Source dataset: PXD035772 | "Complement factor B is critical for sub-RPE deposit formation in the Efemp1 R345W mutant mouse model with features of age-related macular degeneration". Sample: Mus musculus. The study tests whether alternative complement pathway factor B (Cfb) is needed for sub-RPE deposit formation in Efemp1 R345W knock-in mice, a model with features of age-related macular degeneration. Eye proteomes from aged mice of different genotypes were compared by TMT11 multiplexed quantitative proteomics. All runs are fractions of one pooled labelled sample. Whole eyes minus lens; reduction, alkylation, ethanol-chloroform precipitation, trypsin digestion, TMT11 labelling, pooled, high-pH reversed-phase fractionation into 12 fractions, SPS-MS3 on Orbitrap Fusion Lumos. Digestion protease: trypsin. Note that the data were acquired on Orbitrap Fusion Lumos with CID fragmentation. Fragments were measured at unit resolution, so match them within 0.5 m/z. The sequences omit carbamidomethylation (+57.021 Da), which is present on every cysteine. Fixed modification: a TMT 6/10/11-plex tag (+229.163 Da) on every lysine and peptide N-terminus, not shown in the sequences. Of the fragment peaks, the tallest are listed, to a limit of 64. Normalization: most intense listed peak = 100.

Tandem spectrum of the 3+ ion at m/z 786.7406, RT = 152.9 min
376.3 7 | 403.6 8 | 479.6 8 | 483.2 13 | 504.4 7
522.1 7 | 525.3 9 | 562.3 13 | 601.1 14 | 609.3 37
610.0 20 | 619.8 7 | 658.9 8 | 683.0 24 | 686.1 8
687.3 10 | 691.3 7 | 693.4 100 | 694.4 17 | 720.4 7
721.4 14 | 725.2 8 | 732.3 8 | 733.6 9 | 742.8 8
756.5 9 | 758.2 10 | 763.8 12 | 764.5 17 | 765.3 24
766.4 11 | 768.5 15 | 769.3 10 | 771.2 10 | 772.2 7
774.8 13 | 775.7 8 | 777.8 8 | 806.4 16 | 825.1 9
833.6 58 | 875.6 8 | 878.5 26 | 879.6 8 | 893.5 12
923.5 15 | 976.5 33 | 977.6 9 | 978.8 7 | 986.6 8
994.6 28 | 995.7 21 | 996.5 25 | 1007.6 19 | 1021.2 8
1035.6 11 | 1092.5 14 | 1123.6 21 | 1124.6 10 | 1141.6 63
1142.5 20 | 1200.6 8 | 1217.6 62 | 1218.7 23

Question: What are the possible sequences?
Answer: YNADISTFPLENAPIGHNR (confidence 99%)

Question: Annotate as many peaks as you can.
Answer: {"693.4": "y6 or b4", "1141.6": "b8", "1217.6": "y11", "833.6": "y15 2+ or b13 2+", "609.3": "y11 2+", "976.5": "b7-H2O", "994.6": "b7", "878.5": "y8", "683.0": "y12 2+", "1218.7": "y11 isotope", "1123.6": "b8-H2O", "995.7": "b7 isotope", "1142.5": "b8 isotope", "1007.6": "y9", "764.5": "y7", "806.4": "b5", "1092.5": "b18 2+", "483.2": "y4", "893.5": "b6", "1035.6": "b17 2+", "977.6": "b7-H2O isotope", "733.6": "y13 2+", "879.6": "y8 isotope", "1200.6": "y11-NH3", "875.6": "b6-H2O", "619.8": "b9 2+", "504.4": "y9 2+"}

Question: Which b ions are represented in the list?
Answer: b5, b6, b7, b8, b9, b17 and b18.